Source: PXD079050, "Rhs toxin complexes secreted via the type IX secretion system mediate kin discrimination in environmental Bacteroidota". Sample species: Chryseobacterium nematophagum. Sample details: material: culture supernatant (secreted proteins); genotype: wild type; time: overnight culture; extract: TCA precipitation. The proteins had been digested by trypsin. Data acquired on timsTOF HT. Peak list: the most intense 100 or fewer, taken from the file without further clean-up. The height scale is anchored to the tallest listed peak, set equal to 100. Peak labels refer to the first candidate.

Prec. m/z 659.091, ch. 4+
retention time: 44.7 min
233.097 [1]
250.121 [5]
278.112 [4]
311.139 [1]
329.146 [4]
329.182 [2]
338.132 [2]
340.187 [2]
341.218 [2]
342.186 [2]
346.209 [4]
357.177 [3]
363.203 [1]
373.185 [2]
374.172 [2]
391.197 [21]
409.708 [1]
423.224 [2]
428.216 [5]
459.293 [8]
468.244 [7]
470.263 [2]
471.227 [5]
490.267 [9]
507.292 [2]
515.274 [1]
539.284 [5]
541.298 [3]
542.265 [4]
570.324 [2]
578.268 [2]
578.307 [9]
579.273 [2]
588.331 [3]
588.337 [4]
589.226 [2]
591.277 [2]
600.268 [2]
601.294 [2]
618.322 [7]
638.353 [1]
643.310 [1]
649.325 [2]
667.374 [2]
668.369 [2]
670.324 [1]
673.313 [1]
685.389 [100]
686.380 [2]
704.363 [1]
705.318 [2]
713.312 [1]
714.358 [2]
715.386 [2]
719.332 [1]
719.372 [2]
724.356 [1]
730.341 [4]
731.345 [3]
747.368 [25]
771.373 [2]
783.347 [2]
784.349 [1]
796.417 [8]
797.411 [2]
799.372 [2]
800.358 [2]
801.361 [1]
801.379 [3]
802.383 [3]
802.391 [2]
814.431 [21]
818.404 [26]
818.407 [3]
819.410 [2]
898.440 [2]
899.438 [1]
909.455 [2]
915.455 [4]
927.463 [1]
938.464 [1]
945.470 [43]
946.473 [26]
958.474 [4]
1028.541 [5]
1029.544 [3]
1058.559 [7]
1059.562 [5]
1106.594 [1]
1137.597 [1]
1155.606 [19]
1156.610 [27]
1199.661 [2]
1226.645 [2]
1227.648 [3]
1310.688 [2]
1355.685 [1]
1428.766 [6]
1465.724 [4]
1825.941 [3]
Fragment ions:
ion	m/z
a2	250.121
b2	278.112
int. QEA	329.146
int. PEL	340.187
int. IVQ	341.218
int. PIM	342.186
int. VQE	357.177
a3	363.203
b3-H2O	373.185
b3-NH3	374.172
b3	391.197
int. VQEA	428.216
int. PELQ	468.244
int. IVQE	470.263
int. PIME	471.227
b4	490.267
int. PELQA	539.284
b5-NH3	601.294
b5	618.322
int. PELQAK	667.374
a6	719.372
b6-NH3	730.341
b6-NH3 iso1	731.345
b6	747.368
b7-NH3	801.379
b7-NH3 iso1	802.383
b7	818.404
b7 iso1	819.410
b8-NH3	898.440
b8-NH3 iso1	899.438
b8	915.455
b9	1028.541
b9 iso1	1029.544
Peptide: NYIVQEAPIMEPELQAKFPEMR
Match confidence: 0.90
Next best: none close
Intensity explained: 31%; Backbone bonds with an ion: 8 of 21; Order not fixed by the main ion series: N1-Y2, M10-R22